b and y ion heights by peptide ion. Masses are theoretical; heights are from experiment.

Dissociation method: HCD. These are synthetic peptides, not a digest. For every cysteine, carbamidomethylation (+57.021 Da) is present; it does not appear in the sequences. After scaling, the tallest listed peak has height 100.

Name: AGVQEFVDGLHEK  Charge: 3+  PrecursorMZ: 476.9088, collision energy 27
129.066 22 b2
147.113 7 y1
207.111 2 y3²⁺
228.134 48 b3
276.155 13 y2
292.164 22 y5²⁺
349.677 17 y6²⁺
356.193 8 b4
399.211 15 y7²⁺
413.214 27 y3
472.745 27 y8²⁺
485.235 18 b5
526.298 5 y4
537.267 27 y9²⁺
583.320 55 y5
601.296 55 y10²⁺
632.304 23 b6
650.830 20 y11²⁺
679.341 47 y12²⁺
698.347 100 y6
797.415 35 y7
944.484 25 y8
1073.526 17 y9
1201.585 2 y10

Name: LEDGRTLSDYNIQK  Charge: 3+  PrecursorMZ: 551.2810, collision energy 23
147.113 2 y1
243.134 24 b2
358.161 2 b3
393.211 4 b7²⁺
436.727 1 b8²⁺
494.241 1 b9²⁺
502.298 1 y4
632.794 1 b11²⁺
647.841 10 y11²⁺
665.362 4 y5
705.355 100 y12²⁺
769.876 42 y13²⁺
780.389 2 y6
785.415 1 b7
867.421 5 y7

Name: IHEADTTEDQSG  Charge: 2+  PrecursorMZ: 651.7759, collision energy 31
163.071 100 y2
251.150 55 b2
291.130 17 y3
380.193 32 b3
406.157 10 y4
449.201 9 b8²⁺
451.230 22 b4
506.715 54 b9²⁺
566.257 39 b5
570.744 11 b10²⁺
614.260 36 b11²⁺
667.305 50 b6
768.352 52 b7
897.395 93 b8
1012.422 73 b9
1140.480 58 b10

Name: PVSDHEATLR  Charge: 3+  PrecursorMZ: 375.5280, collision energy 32
175.119 46 y1
195.129 1 y3²⁺
197.128 17 b2
268.627 30 b5²⁺
284.160 3 b3
288.203 12 y2
333.148 13 b6²⁺
363.698 97 y6²⁺
368.667 2 b7²⁺
389.251 33 y3
399.187 21 b4
421.212 25 y7²⁺
460.288 100 y4
464.728 82 y8²⁺
514.262 42 y9²⁺
536.246 9 b5
589.330 71 y5
726.389 14 y6
736.326 1 b7
841.416 7 y7
928.448 7 y8

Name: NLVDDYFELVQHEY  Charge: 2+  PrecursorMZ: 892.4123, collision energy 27
182.081 11 y1
228.134 100 b2
327.203 62 b3
442.230 9 b4
448.183 40 y3
557.257 6 b5
576.241 21 y4
675.310 37 y5
720.320 5 b6
737.354 4 b12²⁺
788.394 27 y6
867.388 5 b7
917.436 27 y7
1064.505 41 y8
1227.568 17 y9
1342.595 16 y10
1457.622 54 y11
1556.690 27 y12

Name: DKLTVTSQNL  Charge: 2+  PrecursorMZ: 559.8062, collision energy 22
132.102 13 y1
244.129 27 b2
246.145 40 y2
357.213 11 b3
374.203 12 y3
458.261 31 b4
461.235 28 y4
494.259 28 b9²⁺
557.329 100 b5
562.283 74 y5
658.377 42 b6
661.352 25 y6
745.409 16 b7
762.399 13 y7
873.468 54 b8
875.483 16 y8
987.511 32 b9

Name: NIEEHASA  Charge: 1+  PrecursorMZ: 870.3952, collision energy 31
228.134 30 b2
357.177 10 b3
385.183 71 y4
486.219 22 b4
514.226 23 y5
623.278 100 b5
643.268 22 y6
694.315 96 b6
781.348 35 b7

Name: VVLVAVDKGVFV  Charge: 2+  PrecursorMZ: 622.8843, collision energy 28
118.086 10 y1
199.144 100 b2
265.155 58 y2
312.228 89 b3
411.297 19 b4
441.276 2 b9²⁺
467.274 2 y9²⁺
482.334 17 b5
523.816 5 y10²⁺
549.340 7 y5
581.402 5 b6
664.366 19 y6
696.429 2 b7
763.435 29 y7
834.472 82 y8
881.545 11 b9
933.540 38 y9
980.614 35 b10
1046.625 36 y10
1127.682 5 b11
1145.693 2 y11

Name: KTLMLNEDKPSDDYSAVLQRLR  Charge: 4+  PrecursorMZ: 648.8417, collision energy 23
507.267 25 y13³⁺
760.397 75 y13²⁺
788.406 50 y20³⁺
822.088 100 y21³⁺

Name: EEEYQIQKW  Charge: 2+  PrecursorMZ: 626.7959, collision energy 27
205.097 34 y1
259.092 32 b2
333.192 100 y2
388.135 21 b3
433.232 6 y6²⁺
461.251 41 y3
551.198 6 b4
574.335 55 y4
679.257 14 b5
702.393 45 y5
792.341 15 b6
865.457 45 y6
920.400 6 b7
994.499 45 y7
1048.495 3 b8
1123.542 4 y8

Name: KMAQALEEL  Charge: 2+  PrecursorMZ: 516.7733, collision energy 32
132.102 100 y1
260.143 3 b2
261.145 10 y2
265.641 3 b5²⁺
322.183 4 b6²⁺
331.180 6 b3
390.187 4 y3
459.238 13 b4
530.276 54 b5
643.360 53 b6
702.367 3 y6
772.402 60 b7
773.404 22 y7
901.445 40 b8

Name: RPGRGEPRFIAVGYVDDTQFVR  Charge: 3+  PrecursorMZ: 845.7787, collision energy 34
175.119 42 y1
254.161 11 b2
274.187 5 y2
311.183 6 b3
327.178 5 b6²⁺
453.754 9 b8²⁺
467.284 4 b4
524.305 8 b5
650.362 67 y5
653.348 20 b6
668.883 4 b12²⁺
697.394 4 b13²⁺
765.389 37 y6
778.926 4 b14²⁺
828.460 12 b15²⁺
880.416 9 y7
885.974 26 b16²⁺
941.994 100 y16²⁺
943.487 17 b17²⁺
979.484 7 y8
1035.026 8 y18²⁺
1142.548 6 y9
1181.109 4 b21²⁺
1190.114 5 y21²⁺
1199.569 23 y10
1298.638 4 y11
1369.675 10 y12
1629.827 4 y14